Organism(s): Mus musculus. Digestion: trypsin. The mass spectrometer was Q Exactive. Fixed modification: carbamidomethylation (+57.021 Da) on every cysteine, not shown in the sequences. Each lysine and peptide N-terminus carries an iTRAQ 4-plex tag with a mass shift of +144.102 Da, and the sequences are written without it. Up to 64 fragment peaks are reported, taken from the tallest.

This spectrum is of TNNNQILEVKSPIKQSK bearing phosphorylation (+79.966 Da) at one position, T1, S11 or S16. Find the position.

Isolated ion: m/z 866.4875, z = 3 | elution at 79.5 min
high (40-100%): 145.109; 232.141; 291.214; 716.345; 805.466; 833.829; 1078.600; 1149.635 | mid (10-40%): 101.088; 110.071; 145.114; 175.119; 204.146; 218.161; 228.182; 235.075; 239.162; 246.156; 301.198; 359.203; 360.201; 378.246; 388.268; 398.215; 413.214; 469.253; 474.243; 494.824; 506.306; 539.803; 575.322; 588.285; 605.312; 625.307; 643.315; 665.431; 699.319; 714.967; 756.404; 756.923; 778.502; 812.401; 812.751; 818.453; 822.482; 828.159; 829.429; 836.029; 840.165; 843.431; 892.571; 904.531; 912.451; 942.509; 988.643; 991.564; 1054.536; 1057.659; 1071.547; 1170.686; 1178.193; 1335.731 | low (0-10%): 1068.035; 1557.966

Checked against y2 at 378.246, y6^2 at 494.824 and y6 at 988.643: S11 fits, no fit for S16. Ion evidence (b4 at 588.285, b5 at 716.345 and b6 at 829.429) fits S11, not T1. S11 is the modified position, so the peptide reads TNNNQILEVKS(ph)PIKQSK.

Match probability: 0.99
Assignments:
- cleaved tag, 145.109
- p-98^3, 833.829
- b5, 716.345
- y1, 291.214
- y6, 988.643
- b4, 588.285
- b6, 829.429
- y2, 378.246
- a1, 218.161
- y6^2, 494.824
- y11-98^2, 836.029
- b1, 246.156
- y7-98, 1057.659
- y8-98^2, 665.431
- y4, 778.502
- b3, 474.243
- y9-98^2, 714.967
- y3, 506.306
- y12-98^2, 892.571
- b8, 1071.547
- b2, 360.201
- b7, 942.509
- b8-17, 1054.536
- b6-17, 812.401
- b5-17, 699.319
- y10-98, 1557.966